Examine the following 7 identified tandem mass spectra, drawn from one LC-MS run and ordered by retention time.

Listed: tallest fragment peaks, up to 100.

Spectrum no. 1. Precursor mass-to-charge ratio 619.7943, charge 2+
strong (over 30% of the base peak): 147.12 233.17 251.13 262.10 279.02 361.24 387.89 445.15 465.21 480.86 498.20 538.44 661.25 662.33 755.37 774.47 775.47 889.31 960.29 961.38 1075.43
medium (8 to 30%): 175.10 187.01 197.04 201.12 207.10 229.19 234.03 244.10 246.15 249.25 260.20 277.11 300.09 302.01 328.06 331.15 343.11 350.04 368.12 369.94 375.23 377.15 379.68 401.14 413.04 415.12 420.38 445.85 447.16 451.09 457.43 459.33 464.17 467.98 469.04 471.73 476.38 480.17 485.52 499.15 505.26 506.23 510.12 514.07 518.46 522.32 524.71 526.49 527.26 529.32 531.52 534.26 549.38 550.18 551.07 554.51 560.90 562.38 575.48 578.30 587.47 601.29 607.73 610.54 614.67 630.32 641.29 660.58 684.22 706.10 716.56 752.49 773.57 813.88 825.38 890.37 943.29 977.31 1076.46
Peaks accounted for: 175.10: y1 | 262.10: y2 | 361.24: y3 | 498.20: y4 | 661.25: y5 | 774.47: y6 | 387.89: y6++ | 889.31: y7 | 445.15: y7++ | 960.29: y8 | 480.86: y8++ | 1075.43: y9 | 538.44: y9++ | 279.02: b2 | 350.04: b3 | 465.21: b4 | 977.31: b8 | 244.10: y2-H2O | 343.11: y3-H2O | 447.16: b4-H2O | 251.13: a2 | 499.15: y4 13C | 662.33: y5 13C | 775.47: y6 13C | 890.37: y7 13C | 961.38: y8 13C | 1076.46: y9 13C
Candidate: YDADLYHVSR
Est. probability: 99%

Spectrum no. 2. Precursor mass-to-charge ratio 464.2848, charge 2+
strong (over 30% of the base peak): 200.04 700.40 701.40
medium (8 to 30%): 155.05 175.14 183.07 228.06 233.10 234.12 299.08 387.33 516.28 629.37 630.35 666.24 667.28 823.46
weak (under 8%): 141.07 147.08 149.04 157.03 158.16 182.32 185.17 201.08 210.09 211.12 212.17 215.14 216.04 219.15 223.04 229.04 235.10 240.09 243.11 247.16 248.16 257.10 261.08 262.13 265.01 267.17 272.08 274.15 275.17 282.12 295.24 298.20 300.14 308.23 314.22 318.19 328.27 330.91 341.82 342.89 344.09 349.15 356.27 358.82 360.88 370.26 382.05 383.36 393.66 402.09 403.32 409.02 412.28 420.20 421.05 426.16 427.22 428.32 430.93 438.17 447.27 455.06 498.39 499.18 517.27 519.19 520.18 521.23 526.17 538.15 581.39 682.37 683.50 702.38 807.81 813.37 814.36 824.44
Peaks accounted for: 175.14: y1 | 274.15: y2 | 387.33: y3 | 516.28: y4 | 629.37: y5 | 700.40: y6 | 813.37: y7 | 228.06: b2 | 299.08: b3 | 412.28: b4 | 157.03: y1-H2O | 370.26: y3-NH3 | 200.04: a2 | 517.27: y4 13C | 630.35: y5 13C | 701.40: y6 13C | 814.36: y7 13C
Candidate: NIALELVR
Est. probability: 99%

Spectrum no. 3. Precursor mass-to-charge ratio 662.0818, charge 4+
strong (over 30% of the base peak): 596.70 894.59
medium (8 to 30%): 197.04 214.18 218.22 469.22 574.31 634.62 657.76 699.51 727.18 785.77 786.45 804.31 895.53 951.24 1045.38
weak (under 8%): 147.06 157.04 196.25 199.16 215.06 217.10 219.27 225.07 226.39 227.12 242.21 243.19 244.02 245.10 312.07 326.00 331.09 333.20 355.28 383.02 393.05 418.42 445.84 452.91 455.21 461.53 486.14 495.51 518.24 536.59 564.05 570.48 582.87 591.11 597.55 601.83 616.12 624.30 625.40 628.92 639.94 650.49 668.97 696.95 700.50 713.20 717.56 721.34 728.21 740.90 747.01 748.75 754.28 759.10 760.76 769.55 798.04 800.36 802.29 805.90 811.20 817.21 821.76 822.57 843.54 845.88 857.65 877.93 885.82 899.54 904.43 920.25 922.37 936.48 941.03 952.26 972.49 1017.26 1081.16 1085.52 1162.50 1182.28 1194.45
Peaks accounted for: 147.06: y1 | 218.22: y2 | 333.20: y3 | 624.30: y5 | 894.59: y15++ | 596.70: y15+++ | 951.24: y16++ | 634.62: y16+++ | 1045.38: y18++ | 242.21: b2 | 486.14: b4 | 469.22: b4-NH3 | 727.18: b7-H2O | 214.18: a2 | 657.76: parent-H2O++++
Candidate: QIEDAGMIPALRPIYSHEYQDAK
Est. probability: 99%

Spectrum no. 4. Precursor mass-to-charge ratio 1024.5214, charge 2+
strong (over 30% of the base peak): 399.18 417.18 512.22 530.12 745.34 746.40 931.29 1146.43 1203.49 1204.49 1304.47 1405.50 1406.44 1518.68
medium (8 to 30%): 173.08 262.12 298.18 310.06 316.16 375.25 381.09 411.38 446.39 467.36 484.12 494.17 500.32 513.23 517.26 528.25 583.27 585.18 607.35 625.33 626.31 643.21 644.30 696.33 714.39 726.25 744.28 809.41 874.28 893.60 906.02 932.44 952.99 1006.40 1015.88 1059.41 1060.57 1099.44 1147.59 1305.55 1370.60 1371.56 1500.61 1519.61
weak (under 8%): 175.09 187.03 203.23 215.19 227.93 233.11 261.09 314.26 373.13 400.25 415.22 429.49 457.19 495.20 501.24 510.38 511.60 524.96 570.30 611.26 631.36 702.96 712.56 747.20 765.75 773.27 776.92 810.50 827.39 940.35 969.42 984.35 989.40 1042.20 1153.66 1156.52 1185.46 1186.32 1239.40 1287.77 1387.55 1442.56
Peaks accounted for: 262.12: y2 | 375.25: y3 | 517.26: y5 | 745.34: y7 | 874.28: y8 | 931.29: y9 | 1059.41: y10 | 1146.43: y11 | 1203.49: y12 | 1304.47: y13 | 1405.50: y14 | 1518.68: y15 | 316.16: b3 | 417.18: b4 | 530.12: b5 | 643.21: b6 | 744.28: b7 | 989.40: b10 | 1185.46: y12-H2O | 1387.55: y14-H2O | 1500.61: y15-H2O | 399.18: b4-H2O | 512.22: b5-H2O | 625.33: b6-H2O | 726.25: b7-H2O | 827.39: b8-H2O | 1099.44: b11-H2O | 1156.52: b12-H2O | 400.25: b4-H2O 13C | 513.23: b5-H2O 13C | 746.40: y7 13C | 932.44: y9 13C | 1060.57: y10 13C | 1147.59: y11 13C | 1186.32: y12-H2O 13C | 1204.49: y12 13C | 1305.55: y13 13C | 1406.44: y14 13C | 1519.61: y15 13C
Candidate: DSLTIITTGSQGEPMAALSR
Est. probability: 99%

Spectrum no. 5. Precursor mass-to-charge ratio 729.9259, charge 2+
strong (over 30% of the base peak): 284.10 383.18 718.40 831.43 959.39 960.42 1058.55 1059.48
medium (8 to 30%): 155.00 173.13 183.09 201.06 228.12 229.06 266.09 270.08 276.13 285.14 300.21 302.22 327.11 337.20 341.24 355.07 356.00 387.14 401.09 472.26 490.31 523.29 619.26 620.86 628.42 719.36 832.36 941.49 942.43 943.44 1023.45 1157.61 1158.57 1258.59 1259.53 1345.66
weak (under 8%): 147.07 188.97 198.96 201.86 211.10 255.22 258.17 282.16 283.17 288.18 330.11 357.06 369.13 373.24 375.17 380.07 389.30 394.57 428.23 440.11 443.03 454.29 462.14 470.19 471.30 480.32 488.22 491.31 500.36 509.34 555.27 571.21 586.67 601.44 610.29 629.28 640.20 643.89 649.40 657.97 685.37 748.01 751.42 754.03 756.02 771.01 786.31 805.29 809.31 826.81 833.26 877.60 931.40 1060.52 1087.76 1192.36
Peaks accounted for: 147.07: y1 | 276.13: y2 | 389.30: y3 | 490.31: y4 | 619.26: y5 | 718.40: y6 | 831.43: y7 | 959.39: y8 | 480.32: y8++ | 1058.55: y9 | 1157.61: y10 | 1258.59: y11 | 1345.66: y12 | 201.06: b2 | 302.22: b3 | 401.09: b4 | 500.36: b5 | 628.42: b6 | 258.17: y2-H2O | 942.43: y8-NH3 | 183.09: b2-H2O | 284.10: b3-H2O | 383.18: b4-H2O | 610.29: b6-H2O | 173.13: a2 | 373.24: a4 | 472.26: a5 or y4-H2O | 941.49: y8-H2O or a9 | 491.31: y4 13C | 719.36: y6 13C | 832.36: y7 13C | 943.44: y8-NH3 13C | 960.42: y8 13C | 1059.48: y9 13C | 1158.57: y10 13C | 1259.53: y11 13C
Candidate: LSTVVQIVETLEK
Est. probability: 99%

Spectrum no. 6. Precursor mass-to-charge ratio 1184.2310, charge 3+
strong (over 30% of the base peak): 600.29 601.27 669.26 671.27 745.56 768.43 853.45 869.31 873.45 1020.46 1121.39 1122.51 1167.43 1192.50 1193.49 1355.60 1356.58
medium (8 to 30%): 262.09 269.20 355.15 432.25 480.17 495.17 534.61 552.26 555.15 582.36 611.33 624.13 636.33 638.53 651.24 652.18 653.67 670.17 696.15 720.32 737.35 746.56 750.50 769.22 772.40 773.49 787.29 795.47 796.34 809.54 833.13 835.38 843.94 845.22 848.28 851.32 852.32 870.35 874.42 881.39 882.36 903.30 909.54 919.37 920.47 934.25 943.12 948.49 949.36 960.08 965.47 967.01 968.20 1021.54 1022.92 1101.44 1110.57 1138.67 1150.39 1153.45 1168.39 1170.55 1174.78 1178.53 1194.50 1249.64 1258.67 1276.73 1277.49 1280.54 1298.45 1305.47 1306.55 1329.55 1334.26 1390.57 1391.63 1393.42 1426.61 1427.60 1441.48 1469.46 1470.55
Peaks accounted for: 262.09: y2 | 480.17: y4 | 636.33: y6 | 737.35: y7 | 881.39: y9 | 1110.57: y11 | 1167.43: y12 | 1298.45: y13 | 1469.46: y15 | 720.32: b7 | 835.38: b8 | 948.49: b9 | 1390.57: b14 | 745.56: b15++ | 809.54: b16++ | 1192.50: b23++ | 1280.54: y13-H2O | 495.17: b5-NH3 | 909.54: b18-H2O++ | 1168.39: y12 13C | 1391.63: b14 13C
Candidate: NLNGIAHDLGTAVNVQSMVFGNMGNDSGTGVAFSR
Est. probability: 98%

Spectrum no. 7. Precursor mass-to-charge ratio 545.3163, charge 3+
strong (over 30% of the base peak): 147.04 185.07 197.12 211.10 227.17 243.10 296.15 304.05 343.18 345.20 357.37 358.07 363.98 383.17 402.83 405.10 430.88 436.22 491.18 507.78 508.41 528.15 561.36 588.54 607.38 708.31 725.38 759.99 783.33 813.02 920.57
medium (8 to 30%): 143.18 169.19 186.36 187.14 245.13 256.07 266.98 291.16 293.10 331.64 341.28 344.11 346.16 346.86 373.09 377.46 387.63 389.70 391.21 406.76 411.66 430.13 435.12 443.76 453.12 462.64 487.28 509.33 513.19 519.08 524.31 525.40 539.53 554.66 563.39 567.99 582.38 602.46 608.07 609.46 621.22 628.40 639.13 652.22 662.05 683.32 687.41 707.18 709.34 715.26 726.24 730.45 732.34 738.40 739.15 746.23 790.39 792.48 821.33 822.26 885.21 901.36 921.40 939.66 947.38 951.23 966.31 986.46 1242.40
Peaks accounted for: 508.41: y4 | 607.38: y5 | 708.31: y6 | 821.33: y7 | 411.66: y7++ | 920.57: y8 | 405.10: b4 | 358.07: b7++ | 730.45: b14++ | 539.53: parent-H2O+++ | 709.34: y6 13C | 822.26: y7 13C | 921.40: y8 13C
Candidate: AGYIIPVVITVFADR
Est. probability: 90%

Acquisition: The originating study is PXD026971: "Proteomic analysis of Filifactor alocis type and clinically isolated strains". Taxonomy: Filifactor alocis. The sample: material: cells; medium: fastidious anaerobe agar; time: 3 days; extract: tryptic digest (PreOmics iST). The enzyme used for digestion was trypsin. Instrument: Orbitrap Fusion; fragmentation: HCD. Fragment m/z values are accurate only to about 0.5.